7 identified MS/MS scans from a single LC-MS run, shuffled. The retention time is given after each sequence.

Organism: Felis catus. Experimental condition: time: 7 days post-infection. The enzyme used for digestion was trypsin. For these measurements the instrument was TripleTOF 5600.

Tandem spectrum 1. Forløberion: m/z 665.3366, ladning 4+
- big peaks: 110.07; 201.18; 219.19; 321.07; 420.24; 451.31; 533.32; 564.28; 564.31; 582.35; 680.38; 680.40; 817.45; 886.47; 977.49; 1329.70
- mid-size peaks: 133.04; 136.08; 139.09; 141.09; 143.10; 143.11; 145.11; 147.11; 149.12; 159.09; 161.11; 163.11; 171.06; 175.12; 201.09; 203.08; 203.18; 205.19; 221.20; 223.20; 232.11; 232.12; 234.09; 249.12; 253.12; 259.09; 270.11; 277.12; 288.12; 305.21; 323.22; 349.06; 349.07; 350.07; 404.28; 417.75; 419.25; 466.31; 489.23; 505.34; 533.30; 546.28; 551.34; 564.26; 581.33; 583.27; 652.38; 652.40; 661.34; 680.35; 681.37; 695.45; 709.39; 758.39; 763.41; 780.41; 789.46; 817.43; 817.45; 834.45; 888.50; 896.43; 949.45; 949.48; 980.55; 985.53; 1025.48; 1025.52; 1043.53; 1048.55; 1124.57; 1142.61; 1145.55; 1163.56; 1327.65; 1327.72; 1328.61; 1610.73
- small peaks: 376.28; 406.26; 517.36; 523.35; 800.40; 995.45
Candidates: {"(+304.21)-DSGPPPSTVSEAEFEEIMK(+304.21)": "high"}
Identified fragments:
ion	m/z
y1	451.31
y2	582.35
y3	695.45
b1	420.24
b3	564.28
b4	661.34
b5	758.39
b8	1043.53
b3-H2O	546.28
b8-H2O	1025.52
b9-H2O	1124.57
whole tag	305.21
Elution time: 39.5 minutes

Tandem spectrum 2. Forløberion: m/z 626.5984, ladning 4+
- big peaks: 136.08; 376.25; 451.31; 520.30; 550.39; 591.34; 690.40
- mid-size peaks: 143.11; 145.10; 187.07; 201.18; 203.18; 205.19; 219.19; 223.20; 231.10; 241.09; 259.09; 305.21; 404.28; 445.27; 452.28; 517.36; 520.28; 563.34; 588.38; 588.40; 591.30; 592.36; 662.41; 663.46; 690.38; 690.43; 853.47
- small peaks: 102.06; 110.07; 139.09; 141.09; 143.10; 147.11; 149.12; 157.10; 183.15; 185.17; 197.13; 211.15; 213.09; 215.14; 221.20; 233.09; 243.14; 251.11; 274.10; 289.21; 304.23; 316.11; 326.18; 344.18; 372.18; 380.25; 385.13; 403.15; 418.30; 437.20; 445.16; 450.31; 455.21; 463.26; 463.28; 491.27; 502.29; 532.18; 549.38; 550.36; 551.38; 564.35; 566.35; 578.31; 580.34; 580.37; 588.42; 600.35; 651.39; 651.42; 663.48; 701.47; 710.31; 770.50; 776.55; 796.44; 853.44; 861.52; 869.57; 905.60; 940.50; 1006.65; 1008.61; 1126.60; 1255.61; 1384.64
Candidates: {"(+304.21)-ASGAVYSGEEELTELLVK(+304.21)": "high"}
Identified fragments:
ion	m/z
y1	451.31
y2	550.39
y3	663.46
y4	776.55
y5	905.60
y6	1006.65
b1	376.25
b2	463.28
b3	520.30
b4	591.34
b5	690.40
b6	853.47
b7	940.50
b10	1255.61
b11	1384.64
b2-H2O	445.27
b3-H2O	502.29
a5	662.41
LT-H2O internal	197.13
TE-H2O internal	213.09
LT internal	215.14
TE internal	231.10
EE internal	259.09
SGE internal	274.10
GEE internal	316.11
ELT internal	344.18
EEL internal	372.18
imm E	102.06
imm Y	136.08
whole tag	305.21
Elution time: 49.9 minutes

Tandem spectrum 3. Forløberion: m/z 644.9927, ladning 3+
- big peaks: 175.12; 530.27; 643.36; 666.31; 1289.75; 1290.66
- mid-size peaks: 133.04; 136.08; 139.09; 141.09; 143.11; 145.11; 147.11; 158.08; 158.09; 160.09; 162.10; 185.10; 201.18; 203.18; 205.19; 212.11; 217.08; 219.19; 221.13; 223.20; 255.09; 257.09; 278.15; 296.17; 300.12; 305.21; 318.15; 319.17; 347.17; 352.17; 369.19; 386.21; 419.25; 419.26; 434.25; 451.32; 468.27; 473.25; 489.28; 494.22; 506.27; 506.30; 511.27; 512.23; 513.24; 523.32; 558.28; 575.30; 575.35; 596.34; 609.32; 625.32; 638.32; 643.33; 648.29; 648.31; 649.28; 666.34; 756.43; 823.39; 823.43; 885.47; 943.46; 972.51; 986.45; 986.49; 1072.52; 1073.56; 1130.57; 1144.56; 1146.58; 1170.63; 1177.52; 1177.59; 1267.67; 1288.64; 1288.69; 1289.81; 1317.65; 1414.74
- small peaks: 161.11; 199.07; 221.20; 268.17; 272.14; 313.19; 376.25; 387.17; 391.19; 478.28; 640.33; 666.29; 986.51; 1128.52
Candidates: {"(+304.21)-NSC(+57.02)PPTSELLGSPNR": "high"}
Identified fragments:
ion	m/z
y1	175.12
y3	386.21
y4	473.25
y5	530.27
y6	643.36
y7	756.43
y8	885.47
y9	972.51
y10	1073.56
y11	1170.63
y12	1267.67
b1	419.26
b2	506.30
b3	666.31
b8	1177.52
y1-NH3	158.09
y2-NH3	272.14
y3-NH3	369.19
y3-NH3++	185.10
y5-NH3	513.24
y12-H2O++	625.32
b3-H2O	648.31
b3-NH3	649.28
b6-H2O	943.46
a3	638.32
imm C(cam)	133.04
Elution time: 24.5 minutes

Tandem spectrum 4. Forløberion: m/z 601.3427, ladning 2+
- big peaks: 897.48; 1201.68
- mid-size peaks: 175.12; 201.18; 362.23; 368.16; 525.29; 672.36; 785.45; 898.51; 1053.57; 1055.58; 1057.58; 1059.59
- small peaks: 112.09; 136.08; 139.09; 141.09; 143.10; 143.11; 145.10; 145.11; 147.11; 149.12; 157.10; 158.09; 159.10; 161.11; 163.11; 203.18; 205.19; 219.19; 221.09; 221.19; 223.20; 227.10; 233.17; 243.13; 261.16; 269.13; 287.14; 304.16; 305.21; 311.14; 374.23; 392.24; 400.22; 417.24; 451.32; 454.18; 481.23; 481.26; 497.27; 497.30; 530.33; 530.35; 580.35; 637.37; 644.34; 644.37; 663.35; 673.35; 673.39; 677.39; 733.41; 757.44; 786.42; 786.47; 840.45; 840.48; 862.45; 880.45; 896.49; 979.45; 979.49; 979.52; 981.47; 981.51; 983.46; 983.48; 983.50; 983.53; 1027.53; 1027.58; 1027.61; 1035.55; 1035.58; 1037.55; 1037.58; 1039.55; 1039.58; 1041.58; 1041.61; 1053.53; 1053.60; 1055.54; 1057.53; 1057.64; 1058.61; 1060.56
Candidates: {"(+304.21)-GYFLIER": "high"}
Identified fragments:
ion	m/z
y1	175.12
y2	304.16
y3	417.24
y4	530.33
y5	677.39
y6	840.45
b1	362.23
b2	525.29
b3	672.36
b4	785.45
b6	1027.58
y1-NH3	158.09
y2-NH3	287.14
y3-NH3	400.22
a2	497.30
a3	644.37
parent	1201.68
imm R-NH3	112.09
imm Y	136.08
whole tag	305.21
Elution time: 33.1 minutes

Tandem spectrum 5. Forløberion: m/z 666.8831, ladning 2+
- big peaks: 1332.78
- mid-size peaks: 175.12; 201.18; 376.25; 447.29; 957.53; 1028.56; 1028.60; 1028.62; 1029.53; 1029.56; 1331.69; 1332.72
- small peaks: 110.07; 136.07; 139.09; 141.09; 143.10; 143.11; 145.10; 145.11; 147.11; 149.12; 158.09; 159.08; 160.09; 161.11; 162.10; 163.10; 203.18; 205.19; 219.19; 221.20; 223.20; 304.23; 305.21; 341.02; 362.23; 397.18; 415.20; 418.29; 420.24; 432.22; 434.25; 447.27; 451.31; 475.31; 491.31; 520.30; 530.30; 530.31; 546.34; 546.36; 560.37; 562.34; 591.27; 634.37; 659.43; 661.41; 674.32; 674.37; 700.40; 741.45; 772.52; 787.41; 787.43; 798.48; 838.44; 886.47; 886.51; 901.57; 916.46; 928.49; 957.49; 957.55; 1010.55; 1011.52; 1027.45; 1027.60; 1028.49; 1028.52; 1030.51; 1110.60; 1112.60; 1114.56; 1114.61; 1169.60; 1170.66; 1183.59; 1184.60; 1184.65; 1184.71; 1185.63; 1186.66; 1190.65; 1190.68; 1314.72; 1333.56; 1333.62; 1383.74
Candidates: {"(+304.21)-AAVLLEQER": "fairly high"}
Identified fragments:
ion	m/z
y1	175.12
y3	432.22
y6	787.43
y7	886.51
y8	957.53
b1	376.25
b2	447.29
b3	546.36
b4	659.43
b5	772.52
b6	901.57
y1-NH3	158.09
y3-NH3	415.20
parent	1332.78
Elution time: 29.8 minutes

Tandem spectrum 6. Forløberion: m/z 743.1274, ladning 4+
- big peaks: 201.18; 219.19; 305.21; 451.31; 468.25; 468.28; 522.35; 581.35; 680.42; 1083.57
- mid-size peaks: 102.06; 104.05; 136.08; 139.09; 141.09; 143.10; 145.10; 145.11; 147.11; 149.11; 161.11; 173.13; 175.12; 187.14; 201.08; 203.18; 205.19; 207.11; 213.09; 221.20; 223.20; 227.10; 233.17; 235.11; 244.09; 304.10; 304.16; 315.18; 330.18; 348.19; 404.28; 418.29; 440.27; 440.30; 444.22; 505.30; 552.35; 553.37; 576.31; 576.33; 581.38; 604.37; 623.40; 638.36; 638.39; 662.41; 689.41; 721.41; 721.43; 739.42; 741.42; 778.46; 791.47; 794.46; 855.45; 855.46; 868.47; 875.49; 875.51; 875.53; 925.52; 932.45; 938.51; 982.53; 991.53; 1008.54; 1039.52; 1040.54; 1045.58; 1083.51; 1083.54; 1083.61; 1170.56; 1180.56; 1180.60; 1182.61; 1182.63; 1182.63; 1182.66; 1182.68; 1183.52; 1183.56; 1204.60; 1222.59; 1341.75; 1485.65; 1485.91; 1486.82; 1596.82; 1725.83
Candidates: {"(+304.21)-YIGTEGGGMDQSISFLAEEGTAK(+304.21)": "high"}
Identified fragments:
ion	m/z
y1	451.31
y2	522.35
y3	623.40
y4	680.42
y6	938.51
b1	468.28
b2	581.35
b3	638.39
b4	739.42
b5	868.47
b7	982.53
b8	1039.52
b9	1170.56
y4-H2O	662.41
y5-H2O	791.47
y7-H2O	991.53
b4-H2O	721.41
a1	440.27
a2	553.37
EGG internal	244.09
ISF internal	348.19
imm E	102.06
imm M	104.05
imm Y	136.08
whole tag	305.21
Elution time: 42.1 minutes

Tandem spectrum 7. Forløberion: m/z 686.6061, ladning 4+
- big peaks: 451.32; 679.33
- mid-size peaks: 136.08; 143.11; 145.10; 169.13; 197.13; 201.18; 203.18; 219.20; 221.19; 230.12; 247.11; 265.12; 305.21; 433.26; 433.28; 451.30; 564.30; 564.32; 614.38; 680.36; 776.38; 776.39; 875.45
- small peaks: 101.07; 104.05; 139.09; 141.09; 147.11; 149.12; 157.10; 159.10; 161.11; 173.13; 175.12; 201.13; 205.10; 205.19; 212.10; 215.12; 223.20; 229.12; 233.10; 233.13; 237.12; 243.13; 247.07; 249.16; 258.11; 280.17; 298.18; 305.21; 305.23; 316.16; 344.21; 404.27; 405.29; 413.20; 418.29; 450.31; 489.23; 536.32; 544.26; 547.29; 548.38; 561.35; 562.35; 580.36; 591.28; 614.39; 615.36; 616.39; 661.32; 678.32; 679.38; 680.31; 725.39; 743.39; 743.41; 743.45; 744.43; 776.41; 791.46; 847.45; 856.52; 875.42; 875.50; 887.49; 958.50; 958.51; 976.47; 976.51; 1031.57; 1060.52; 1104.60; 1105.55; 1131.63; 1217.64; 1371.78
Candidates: {"(+304.21)-QMDPVTQLYTMTSSLEYK(+304.21)": "high"}
Identified fragments:
ion	m/z
y1	451.32
y2	614.38
y3	743.41
y4	856.52
y7	1131.63
b1	433.28
b2	564.32
b3	679.33
b4	776.39
b5	875.45
b6	976.51
b8	1217.64
b2-NH3	547.29
b3-H2O	661.32
b6-H2O	958.50
a2	536.32
PVT-H2O internal	280.17
PVT internal	298.18
imm M	104.05
imm Y	136.08
whole tag	305.21
Elution time: 50.1 minutes